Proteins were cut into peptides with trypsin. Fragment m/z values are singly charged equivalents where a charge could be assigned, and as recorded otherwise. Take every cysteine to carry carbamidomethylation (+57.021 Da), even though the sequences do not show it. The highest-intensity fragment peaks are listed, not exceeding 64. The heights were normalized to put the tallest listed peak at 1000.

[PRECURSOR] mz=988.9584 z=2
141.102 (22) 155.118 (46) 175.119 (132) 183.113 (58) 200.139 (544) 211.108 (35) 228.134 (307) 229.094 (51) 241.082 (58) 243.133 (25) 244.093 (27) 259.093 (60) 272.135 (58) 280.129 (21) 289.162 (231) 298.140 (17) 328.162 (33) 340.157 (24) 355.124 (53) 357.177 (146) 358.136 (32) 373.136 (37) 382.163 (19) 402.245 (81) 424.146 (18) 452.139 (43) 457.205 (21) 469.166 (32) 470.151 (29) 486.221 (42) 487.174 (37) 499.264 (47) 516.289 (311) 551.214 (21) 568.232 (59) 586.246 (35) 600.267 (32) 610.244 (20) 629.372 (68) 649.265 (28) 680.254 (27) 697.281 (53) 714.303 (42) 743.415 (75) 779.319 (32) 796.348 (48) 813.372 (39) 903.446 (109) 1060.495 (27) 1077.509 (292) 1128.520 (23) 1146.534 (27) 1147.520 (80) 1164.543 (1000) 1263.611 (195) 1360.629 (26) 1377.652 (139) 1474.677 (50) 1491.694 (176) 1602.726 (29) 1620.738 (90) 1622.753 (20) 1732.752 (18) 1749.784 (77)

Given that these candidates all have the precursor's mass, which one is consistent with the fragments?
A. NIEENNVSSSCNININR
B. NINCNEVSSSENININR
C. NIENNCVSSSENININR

(A)
Matching b and y ions: 20 for A, 8 for B and 10 for C.

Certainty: 99%
Annotation: 1164.543 [y10], 200.139 [a2], 516.289 [y4], 228.134 [b2], 1077.509 [y9], 289.162 [y2], 1263.611 [y11], 1491.694 [y13], 357.177 [b3], 1377.652 [y12], 175.119 [y1], 903.446 [y7], 1620.738 [y14], 402.245 [y3], 1147.520 [y10-NH3], 1749.784 [y15], 743.415 [y6], 629.372 [y5], 259.093 [int EE], 272.135 [y2-NH3], 241.082 [int EE-H2O], 697.281 [b6-NH3], 355.124 [int EEN-H2O], 229.094 [int NN], 1474.677 [y13-NH3], 796.348 [b7-NH3], 499.264 [y4-NH3], 714.303 [b6], 486.221 [b4], 813.372 [b7], 373.136 [int EEN], 211.108 [b2-NH3], 328.162 [int NNV], 358.136 [int ENN], 600.267 [b5], 1602.726 [y14-H2O], 244.093 [int EN], 1146.534 [y10-H2O], 1360.629 [y12-NH3], 243.133 [int IE], 457.205 [int ENNV], 1732.752 [y15-NH3]